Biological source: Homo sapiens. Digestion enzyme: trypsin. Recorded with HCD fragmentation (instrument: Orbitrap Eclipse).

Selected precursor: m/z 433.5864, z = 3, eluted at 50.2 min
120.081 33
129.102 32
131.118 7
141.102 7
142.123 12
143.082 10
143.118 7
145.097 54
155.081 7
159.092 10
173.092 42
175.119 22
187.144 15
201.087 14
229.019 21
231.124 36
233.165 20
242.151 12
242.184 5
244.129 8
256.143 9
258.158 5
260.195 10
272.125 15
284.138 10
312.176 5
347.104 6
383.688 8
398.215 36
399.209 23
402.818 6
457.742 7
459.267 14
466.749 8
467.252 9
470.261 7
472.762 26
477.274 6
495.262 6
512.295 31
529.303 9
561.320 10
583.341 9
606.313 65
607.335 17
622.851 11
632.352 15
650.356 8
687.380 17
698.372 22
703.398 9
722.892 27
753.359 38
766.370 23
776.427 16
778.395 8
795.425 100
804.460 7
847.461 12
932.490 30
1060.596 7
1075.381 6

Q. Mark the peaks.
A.
175.119: y1
242.151: b2
459.267: y4-H2O
472.762: y9²⁺
477.274: y4
529.303: y10²⁺
776.427: y7
804.460: b8-H2O
847.461: y8

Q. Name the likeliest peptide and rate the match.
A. LQLPAGLESSKR
Reliability: 99%
Further peaks fit a co-eluting peptide: ITAAEALKHPWISHR [z=4] - y2 312.176, y3 399.209, y4 512.295, y5 698.372, y6 795.425, y7 932.490